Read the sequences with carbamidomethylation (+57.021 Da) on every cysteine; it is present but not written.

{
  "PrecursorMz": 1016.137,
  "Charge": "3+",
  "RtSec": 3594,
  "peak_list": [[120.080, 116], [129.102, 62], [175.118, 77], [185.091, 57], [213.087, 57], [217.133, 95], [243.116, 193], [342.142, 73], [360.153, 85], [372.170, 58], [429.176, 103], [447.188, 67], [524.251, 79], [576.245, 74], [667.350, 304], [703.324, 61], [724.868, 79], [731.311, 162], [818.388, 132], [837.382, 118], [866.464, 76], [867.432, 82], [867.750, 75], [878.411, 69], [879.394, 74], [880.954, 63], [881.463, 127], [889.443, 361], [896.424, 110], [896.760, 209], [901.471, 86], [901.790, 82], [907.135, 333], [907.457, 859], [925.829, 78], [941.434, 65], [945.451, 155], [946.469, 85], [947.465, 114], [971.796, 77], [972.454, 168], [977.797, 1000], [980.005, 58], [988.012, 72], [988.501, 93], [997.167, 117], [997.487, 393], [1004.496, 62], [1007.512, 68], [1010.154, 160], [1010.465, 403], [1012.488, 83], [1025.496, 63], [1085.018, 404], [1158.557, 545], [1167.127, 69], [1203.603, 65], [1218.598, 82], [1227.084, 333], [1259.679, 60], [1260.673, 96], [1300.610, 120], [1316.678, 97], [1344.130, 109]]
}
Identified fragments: {"977.797": "y25+++", "1158.557": "y20++", "1085.018": "y19++", "1010.465": "precursor-NH3+++", "889.443": "y16++", "1227.084": "y21++", "667.350": "y12++", "896.760": "y23+++ isotope", "731.311": "b6", "1010.154": "precursor-H2O+++", "1300.610": "y22++", "837.382": "y8", "120.080": "imm(F)", "896.424": "y23+++", "1344.130": "y23++", "429.176": "b4-H2O", "1316.678": "y12-NH3", "360.153": "b3", "724.868": "y13++", "175.118": "y1", "576.245": "b5-H2O", "342.142": "b3-H2O", "447.188": "b4", "1203.603": "y11-NH3", "703.324": "a6", "185.091": "a2", "213.087": "b2"}
Putative peptide: DPFSFHFFEDSLEDLLNRPGSSYGNR (90%)
PTMs: none
Share of listed intensity explained: 54%
Cleavages seen: 12 of 25
Precursor neutral mass: 3045.389 Da

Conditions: Recorded for this sample: run type: standard. Fragmentation by HCD. Source: synthetic peptides.